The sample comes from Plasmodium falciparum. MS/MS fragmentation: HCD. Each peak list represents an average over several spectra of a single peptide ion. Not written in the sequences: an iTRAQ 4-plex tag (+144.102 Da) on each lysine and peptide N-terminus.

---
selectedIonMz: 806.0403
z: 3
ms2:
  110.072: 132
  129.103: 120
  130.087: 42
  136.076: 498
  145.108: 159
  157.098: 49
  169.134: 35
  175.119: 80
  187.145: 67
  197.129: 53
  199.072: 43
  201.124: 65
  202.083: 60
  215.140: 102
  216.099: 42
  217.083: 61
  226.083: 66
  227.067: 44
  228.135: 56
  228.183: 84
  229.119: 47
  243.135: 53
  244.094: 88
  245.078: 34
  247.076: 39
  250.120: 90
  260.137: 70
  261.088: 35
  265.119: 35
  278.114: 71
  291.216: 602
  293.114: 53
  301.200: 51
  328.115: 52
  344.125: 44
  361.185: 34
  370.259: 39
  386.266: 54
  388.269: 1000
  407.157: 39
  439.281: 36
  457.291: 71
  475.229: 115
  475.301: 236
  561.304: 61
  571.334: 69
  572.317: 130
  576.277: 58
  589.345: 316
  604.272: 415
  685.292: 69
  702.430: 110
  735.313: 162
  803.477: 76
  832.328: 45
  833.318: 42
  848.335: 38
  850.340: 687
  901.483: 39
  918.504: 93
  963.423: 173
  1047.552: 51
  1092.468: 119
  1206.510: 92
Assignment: DTNEMDLENYEDTLNSPK
Estimated probability: 99%
Chemical formula: C95[13C]6H158N24[15N]2O40S
Monoisotopic mass: 2415.0991 Da
Matched intensity: 88%
From protein: Dipeptidyl aminopeptidase 1 (DPAP1, Q8IIJ9)
Fragment annotation: 291.22 y1 +K, 388.27 y2 +P, 475.30 y3 +S, 589.35 y4 +N, 702.43 y5 +L, 803.48 y6 +T, 918.50 y7 +D, 1047.55 y8 +E, 260.14 b1 +D, 361.19 b2 +T, 475.23 b3 +N, 604.27 b4 +E, 735.31 b5 +M, 850.34 b6 +D, 963.42 b7 +L, 1092.47 b8 +E, 1206.51 b9 +N, 370.26 y2-H2O, 457.29 y3-H2O, 571.33 y4-H2O, 572.32 y4-NH3, 901.48 y7-NH3, 832.33 b6-H2O, 833.32 b6-NH3, 576.28 a4, 187.15 internal TL-CO, 197.13 internal TL-H2O, 199.07 internal DT-H2O, 201.12 internal DL-CO, 202.08 internal NS, 215.14 internal TL, 216.10 internal TN, 217.08 internal DT, 226.08 internal NE-H2O, 227.07 internal ED-H2O, 228.14 internal LN, 229.12 internal DL, 243.14 internal LE, 244.09 internal NE, 245.08 internal ED, 247.08 internal MD, 250.12 internal NY-CO, 261.09 internal EM, 265.12 internal YE-CO, 278.11 internal NY, 293.11 internal YE, 407.16 internal ENY, 136.08 immonium Y, 145.11 tag ion